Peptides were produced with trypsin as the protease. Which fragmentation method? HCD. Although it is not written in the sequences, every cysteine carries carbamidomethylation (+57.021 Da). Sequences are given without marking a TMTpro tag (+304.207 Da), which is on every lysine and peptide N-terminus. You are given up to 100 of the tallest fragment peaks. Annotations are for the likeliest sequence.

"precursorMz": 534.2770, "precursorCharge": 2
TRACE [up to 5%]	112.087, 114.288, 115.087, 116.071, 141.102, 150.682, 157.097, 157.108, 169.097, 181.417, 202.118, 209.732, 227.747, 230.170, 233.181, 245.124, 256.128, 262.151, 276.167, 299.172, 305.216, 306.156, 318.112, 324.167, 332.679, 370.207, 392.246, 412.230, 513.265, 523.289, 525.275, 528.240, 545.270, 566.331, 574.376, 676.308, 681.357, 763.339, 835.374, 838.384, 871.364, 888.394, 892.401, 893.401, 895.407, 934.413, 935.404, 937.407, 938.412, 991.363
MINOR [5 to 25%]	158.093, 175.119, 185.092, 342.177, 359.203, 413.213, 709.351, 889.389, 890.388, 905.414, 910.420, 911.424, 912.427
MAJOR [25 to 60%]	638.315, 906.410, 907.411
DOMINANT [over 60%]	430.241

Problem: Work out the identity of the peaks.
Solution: 112.087 [immonium R-NH3] | 141.102 [int(AP-CO)] | 157.097 [int(PS-CO)] | 157.108 [y1-H2O] | 158.093 [y1-NH3] | 169.097 [int(AP)] | 175.119 [y1] | 185.092 [int(PS)] | 245.124 [y2-NH3] | 256.128 [int(APS)] | 262.151 [y2] | 305.216 [intact tag] | 318.112 [int(MDA)] | 342.177 [y3-NH3] | 359.203 [y3] | 392.246 [b1] | 412.230 [y4-H2O] | 413.213 [y4-NH3] | 430.241 [y4] | 523.289 [b2] | 525.275 [prec-H2O(2+)] | 528.240 [y5-NH3] | 545.270 [y5] | 638.315 [b3] | 676.308 [y6] | 681.357 [a4] | 709.351 [b4]

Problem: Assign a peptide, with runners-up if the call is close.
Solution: SMDAPSR
Estimated confidence: confident, 99%

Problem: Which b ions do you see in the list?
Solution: b1, b2, b3 and b4.

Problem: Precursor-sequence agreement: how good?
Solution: The error is -0.7 ppm relative to the theoretical m/z of 534.2774.

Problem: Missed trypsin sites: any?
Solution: No site was missed.